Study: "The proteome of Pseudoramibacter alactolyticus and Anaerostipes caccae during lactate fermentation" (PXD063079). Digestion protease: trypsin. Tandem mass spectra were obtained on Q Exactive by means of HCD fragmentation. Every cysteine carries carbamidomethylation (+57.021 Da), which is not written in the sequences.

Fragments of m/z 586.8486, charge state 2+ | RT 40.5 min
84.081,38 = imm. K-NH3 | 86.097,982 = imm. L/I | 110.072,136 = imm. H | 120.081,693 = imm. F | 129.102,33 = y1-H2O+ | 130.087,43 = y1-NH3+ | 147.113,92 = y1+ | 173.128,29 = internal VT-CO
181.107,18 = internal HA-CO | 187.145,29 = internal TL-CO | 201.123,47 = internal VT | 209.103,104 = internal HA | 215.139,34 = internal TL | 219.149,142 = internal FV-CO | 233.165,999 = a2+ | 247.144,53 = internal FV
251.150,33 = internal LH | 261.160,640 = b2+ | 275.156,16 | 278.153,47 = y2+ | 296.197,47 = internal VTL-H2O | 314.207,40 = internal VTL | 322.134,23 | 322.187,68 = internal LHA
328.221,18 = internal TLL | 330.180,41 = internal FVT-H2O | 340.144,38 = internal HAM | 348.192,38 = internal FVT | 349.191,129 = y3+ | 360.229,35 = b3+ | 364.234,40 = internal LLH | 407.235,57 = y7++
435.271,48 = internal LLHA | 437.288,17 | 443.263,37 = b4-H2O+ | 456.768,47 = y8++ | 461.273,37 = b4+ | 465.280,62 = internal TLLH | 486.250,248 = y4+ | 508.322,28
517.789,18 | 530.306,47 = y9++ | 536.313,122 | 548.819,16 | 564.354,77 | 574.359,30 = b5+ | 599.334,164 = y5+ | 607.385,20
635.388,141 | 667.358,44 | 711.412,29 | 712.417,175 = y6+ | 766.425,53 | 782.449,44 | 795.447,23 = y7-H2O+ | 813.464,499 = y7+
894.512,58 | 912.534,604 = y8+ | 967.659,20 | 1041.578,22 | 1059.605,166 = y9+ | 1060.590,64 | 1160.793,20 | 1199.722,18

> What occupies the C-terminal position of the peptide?
It is lysine (K).

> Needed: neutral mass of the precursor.
1171.683 Da, obtained as 2 × (m/z − 1.00728).

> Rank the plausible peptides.
IFVTLLHAMK
Match probability: 99%